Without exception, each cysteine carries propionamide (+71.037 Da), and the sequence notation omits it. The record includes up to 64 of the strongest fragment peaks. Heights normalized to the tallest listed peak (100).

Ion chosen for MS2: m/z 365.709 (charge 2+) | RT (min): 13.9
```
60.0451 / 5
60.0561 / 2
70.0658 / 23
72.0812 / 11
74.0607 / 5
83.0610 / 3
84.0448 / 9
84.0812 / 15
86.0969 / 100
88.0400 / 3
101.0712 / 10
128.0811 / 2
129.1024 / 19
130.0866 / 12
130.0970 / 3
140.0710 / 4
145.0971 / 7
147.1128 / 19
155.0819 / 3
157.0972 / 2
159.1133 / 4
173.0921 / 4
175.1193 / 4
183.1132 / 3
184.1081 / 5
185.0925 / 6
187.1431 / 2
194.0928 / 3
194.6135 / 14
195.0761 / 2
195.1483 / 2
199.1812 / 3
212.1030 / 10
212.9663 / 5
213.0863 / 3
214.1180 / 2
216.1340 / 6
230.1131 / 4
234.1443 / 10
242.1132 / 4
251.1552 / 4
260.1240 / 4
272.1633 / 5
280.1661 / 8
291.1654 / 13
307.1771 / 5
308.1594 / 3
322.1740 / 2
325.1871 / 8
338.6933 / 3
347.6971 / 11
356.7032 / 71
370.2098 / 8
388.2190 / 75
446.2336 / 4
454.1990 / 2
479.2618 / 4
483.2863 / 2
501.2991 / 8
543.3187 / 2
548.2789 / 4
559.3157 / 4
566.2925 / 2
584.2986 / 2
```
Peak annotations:
* 147.1128 = y1
* 234.1443 = y2
* 291.1654 = y3
* 388.2190 = y4
* 194.6135 = y4^2+
* 501.2991 = y5
* 251.1552 = y5^2+
* 230.1131 = b2
* 584.2986 = b6
* 129.1024 = y1-18
* 130.0866 = y1-17
* 216.1340 = y2-18
* 370.2098 = y4-18
* 483.2863 = y5-18
* 212.1030 = b2-18
* 213.0863 = b2-17
* 325.1871 = b3-18
* 479.2618 = b5-18
* 566.2925 = b6-18
* 101.0712 = a1
* 356.7032 = p-18^2+
* 155.0819 = int PG
* 242.1132 = int PGS
* 60.0451 = imm. S
* 70.0658 = imm. P
* 74.0607 = imm. T
* 84.0448 = imm. Q-17
* 84.0812 = imm. K-17
* 86.0969 = imm. L/I
Putative peptide: QTLPGSK (very high)
Modified residues: none | Monoisotopic mass: 729.4021 Da | Share of listed intensity explained: 77%

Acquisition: The material is from Bos taurus. The sample: strain: German Holstein; material: kidney cortex and medulla; medium: total mixed ration, 15% crude protein. The peptides come from proteins digested with trypsin. The instrument in this experiment was Q Exactive HF.